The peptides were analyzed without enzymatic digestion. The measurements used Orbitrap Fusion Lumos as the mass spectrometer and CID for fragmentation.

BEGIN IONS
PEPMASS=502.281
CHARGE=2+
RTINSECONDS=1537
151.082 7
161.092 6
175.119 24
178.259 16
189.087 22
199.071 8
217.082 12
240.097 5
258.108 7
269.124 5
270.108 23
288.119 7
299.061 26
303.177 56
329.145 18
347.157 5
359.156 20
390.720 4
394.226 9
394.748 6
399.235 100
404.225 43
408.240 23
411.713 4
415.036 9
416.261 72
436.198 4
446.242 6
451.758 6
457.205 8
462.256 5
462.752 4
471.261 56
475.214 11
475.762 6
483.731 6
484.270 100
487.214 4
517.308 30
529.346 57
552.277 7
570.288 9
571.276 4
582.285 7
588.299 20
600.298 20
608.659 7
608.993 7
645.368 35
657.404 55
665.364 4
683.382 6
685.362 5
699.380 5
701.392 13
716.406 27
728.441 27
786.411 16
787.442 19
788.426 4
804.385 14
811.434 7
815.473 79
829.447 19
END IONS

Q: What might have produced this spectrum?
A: TSSAQIIQR - 0.99

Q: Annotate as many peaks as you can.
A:
175.119	y1
303.177	y2
416.261	y3
529.346	y4
657.404	y5
728.441	y6
815.473	y7
408.240	y7²⁺
451.758	y8²⁺
189.087	b2
347.157	b4
475.214	b5
588.299	b6
829.447	b8
399.235	y3-NH3
258.108	b3-H2O
329.145	b4-H2O
457.205	b5-H2O
570.288	b6-H2O
571.276	b6-NH3
811.434	b8-H2O
161.092	a2
Apparently also in the isolation window: DTAAQITQR (2+), giving b2 217.082, b3 288.119, b4 359.156, y3 404.225, b5 487.214, y4 517.308, b6 600.298, y5 645.368, y6 716.406, y7 787.442